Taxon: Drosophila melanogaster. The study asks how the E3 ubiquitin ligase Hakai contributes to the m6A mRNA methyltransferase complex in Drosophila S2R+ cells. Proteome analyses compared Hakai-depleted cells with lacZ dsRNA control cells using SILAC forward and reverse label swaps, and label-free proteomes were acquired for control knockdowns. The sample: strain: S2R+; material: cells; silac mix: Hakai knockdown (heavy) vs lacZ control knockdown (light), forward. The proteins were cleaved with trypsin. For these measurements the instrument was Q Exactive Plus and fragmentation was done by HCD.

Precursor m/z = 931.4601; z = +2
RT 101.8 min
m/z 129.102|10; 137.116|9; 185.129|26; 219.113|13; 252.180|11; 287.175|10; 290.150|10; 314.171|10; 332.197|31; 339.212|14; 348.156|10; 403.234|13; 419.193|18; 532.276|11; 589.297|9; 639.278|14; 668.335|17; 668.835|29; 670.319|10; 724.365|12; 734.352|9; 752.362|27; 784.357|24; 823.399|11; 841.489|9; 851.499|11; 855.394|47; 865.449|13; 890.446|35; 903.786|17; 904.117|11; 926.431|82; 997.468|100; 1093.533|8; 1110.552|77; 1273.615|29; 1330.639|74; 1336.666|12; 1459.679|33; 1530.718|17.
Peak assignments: 137.116 (y1-H2O); 185.129 (b2); 219.113 (AF internal); 252.180 (y2); 290.150 (AFA internal); 332.197 (b3); 339.212 (y3); 348.156 (FAE internal); 403.234 (b4); 419.193 (AFAE internal); 532.276 (b5); 589.297 (b6); 670.319 (y6); 724.365 (a7); 734.352 (b7-H2O); 752.362 (b7); 784.357 (y7); 855.394 (y8); 865.449 (b8); 926.431 (y9); 997.468 (y10); 1093.533 (y11-NH3); 1110.552 (y11); 1273.615 (y12); 1330.639 (y13); 1459.679 (y14); 1530.718 (y15)
Best match: IAFAEGYLAAANSEDSPK(+8.01)
P(correct): 99%
Mods: a heavy SILAC label on K18; Calculated mass: 1860.8985 Da; Explained intensity: 79%; Protein match: ATP-dependent zinc metalloprotease YME1L (YME1L, F3YDF1); Residues: 230-247; Species: Drosophila melanogaster; Neutral mass: 1860.906 Da; Order not shown by the fragments: I1-A2, S13-D15, P17-K18